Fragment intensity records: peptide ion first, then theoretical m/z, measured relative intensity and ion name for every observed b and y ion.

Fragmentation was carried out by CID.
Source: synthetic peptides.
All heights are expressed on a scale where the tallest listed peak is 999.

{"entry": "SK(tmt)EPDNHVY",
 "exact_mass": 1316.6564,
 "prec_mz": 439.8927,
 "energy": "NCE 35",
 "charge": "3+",
 "ions": [[182.081, 80, "y1"], [209.608, 60, "y3^2"], [223.152, 90, "b2^2"], [281.150, 20, "y2"], [287.674, 260, "b3^2"], [324.143, 10, "y5^2"], [336.200, 30, "b4^2"], [372.669, 999, "y6^2"], [393.713, 50, "b5^2"], [418.208, 140, "y3"], [445.297, 240, "b2"], [519.264, 50, "b7^2"], [532.251, 20, "y4"], [568.799, 110, "b8^2"], [574.340, 500, "b3"], [615.819, 10, "y8^2"], [647.278, 30, "y5"], [744.331, 310, "y6"]]}

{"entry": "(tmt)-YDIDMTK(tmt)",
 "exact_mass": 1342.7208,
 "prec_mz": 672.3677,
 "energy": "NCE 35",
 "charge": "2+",
 "ions": [[376.276, 150, "y1"], [393.234, 120, "b1"], [477.323, 130, "y2"], [508.260, 719, "b2"], [608.364, 949, "y3"], [621.345, 150, "b3"], [723.391, 230, "y4"], [736.371, 999, "b4"], [836.475, 579, "y5"], [867.412, 90, "b5"], [951.502, 250, "y6"], [968.460, 70, "b6"]]}

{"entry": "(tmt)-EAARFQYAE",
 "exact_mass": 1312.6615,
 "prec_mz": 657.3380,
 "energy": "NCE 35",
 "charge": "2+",
 "ions": [[219.098, 40, "y2"], [329.198, 100, "b4^2"], [359.213, 150, "b1"], [382.161, 40, "y3"], [402.732, 80, "b5^2"], [430.250, 130, "b2"], [442.717, 10, "y7^2"], [466.761, 290, "b6^2"], [478.235, 20, "y8^2"], [501.287, 120, "b3"], [510.219, 50, "y4"], [548.293, 490, "b7^2"], [583.811, 999, "b8^2"], [804.457, 40, "b5"], [813.389, 50, "y6"], [884.426, 90, "y7"], [932.515, 70, "b6"], [955.463, 290, "y8"], [1095.578, 40, "b7"], [1166.616, 30, "b8"]]}

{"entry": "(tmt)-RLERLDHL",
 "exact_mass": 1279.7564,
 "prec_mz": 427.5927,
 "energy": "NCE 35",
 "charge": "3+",
 "ions": [[269.161, 230, "y2"], [314.703, 20, "b3^2"], [384.188, 529, "y3"], [392.753, 40, "b4^2"], [499.355, 50, "b2"], [506.809, 999, "b6^2"], [575.338, 150, "b7^2"]]}

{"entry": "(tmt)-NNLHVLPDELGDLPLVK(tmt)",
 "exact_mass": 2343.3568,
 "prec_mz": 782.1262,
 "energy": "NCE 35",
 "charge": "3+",
 "ions": [[343.244, 40, "y4^2"], [354.703, 60, "b4^2"], [376.276, 100, "y1"], [399.786, 10, "y5^2"], [404.237, 100, "b5^2"], [458.256, 20, "b2"], [460.779, 90, "b6^2"], [475.344, 70, "y2"], [566.819, 80, "b8^2"], [571.340, 40, "b3"], [588.428, 40, "y3"], [631.341, 100, "b9^2"], [685.481, 999, "y4"], [687.883, 250, "b10^2"], [708.399, 60, "b4"], [712.914, 120, "y11^2"], [716.393, 70, "b11^2"], [769.456, 40, "y12^2"], [773.907, 240, "b12^2"], [798.565, 120, "y5"], [807.467, 120, "b5"], [830.449, 779, "b13^2"], [878.975, 40, "b14^2"], [913.592, 50, "y6"], [920.552, 290, "b6"], [935.517, 100, "b15^2"], [970.613, 140, "y7"], [985.051, 70, "b16^2"], [1083.698, 30, "y8"], [1212.740, 20, "y9"], [1424.820, 50, "y11"], [1537.904, 10, "y12"], [1659.890, 20, "b13"]]}

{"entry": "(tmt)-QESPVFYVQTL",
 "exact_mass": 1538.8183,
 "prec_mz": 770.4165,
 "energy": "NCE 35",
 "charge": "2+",
 "ions": [[358.229, 154, "b1"], [361.208, 692, "y3"], [460.277, 615, "y4"], [487.271, 461, "b2"], [574.303, 538, "b3"], [623.340, 768, "y5"], [671.356, 538, "b4"], [917.493, 999, "b6"], [966.529, 231, "y8"], [1080.556, 768, "b7"], [1179.625, 615, "b8"], [1182.604, 307, "y10"], [1307.683, 154, "b9"]]}

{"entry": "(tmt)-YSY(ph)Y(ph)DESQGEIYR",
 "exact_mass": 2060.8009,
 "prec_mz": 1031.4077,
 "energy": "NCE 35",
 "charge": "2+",
 "ions": [[338.182, 60, "y2"], [393.234, 100, "b1"], [451.266, 120, "y3"], [480.266, 30, "b2"], [491.235, 20, "y8^2"], [548.749, 10, "y9^2"], [580.309, 40, "y4"], [637.330, 200, "y5"], [723.295, 20, "b3"], [765.389, 70, "y6"], [835.295, 40, "y12^2"], [852.421, 250, "y7"], [966.325, 70, "b4"], [981.464, 999, "y8"], [1081.352, 420, "b5"], [1096.491, 70, "y9"], [1210.394, 130, "b6"], [1297.426, 30, "b7"], [1339.520, 40, "y10"], [1425.485, 30, "b8"], [1582.550, 30, "y11"], [1611.549, 90, "b10"], [1669.582, 80, "y12"], [1724.633, 30, "b11"], [1887.697, 90, "b12"]]}

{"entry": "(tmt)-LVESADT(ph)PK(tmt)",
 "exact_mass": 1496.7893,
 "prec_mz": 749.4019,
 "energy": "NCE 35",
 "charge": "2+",
 "ions": [[343.254, 30, "b1"], [376.276, 150, "y1"], [385.188, 20, "y4^2"], [442.323, 30, "b2"], [473.328, 989, "y2"], [571.365, 80, "b3"], [654.343, 180, "y3"], [658.397, 30, "b4"], [729.434, 30, "b5"], [840.407, 10, "y5"], [844.461, 180, "b6"], [927.439, 999, "y6"], [1025.475, 30, "b7"], [1122.528, 70, "b8"], [1155.550, 10, "y8"]]}

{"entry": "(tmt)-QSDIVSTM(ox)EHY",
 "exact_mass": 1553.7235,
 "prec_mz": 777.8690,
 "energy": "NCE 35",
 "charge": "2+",
 "ions": [[319.140, 154, "y2"], [358.229, 38, "b1"], [448.183, 38, "y3"], [560.288, 461, "b3"], [595.218, 77, "y4"], [673.372, 960, "b4"], [687.332, 999, "b10^2"], [696.266, 384, "y5"], [783.298, 38, "y6"], [859.472, 154, "b6"], [882.366, 77, "y7"], [960.520, 77, "b7"], [995.450, 192, "y8"], [1107.555, 77, "b8"], [1197.509, 38, "y10"], [1236.598, 307, "b9"]]}

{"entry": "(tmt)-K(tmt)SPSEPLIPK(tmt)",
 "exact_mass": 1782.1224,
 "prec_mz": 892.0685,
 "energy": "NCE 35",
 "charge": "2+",
 "ions": [[376.276, 140, "y1"], [473.328, 999, "y2"], [494.297, 50, "b5^2"], [542.824, 30, "b6^2"], [586.413, 80, "y3"], [587.428, 140, "b1"], [599.366, 170, "b7^2"], [655.908, 170, "b8^2"], [674.460, 110, "b2"], [699.497, 10, "y4"], [704.434, 20, "b9^2"], [771.513, 20, "b3"], [796.549, 200, "y5"], [858.545, 50, "b4"], [987.588, 320, "b5"], [1109.677, 90, "y8"], [1196.709, 70, "y9"], [1197.724, 240, "b7"], [1310.808, 929, "b8"]]}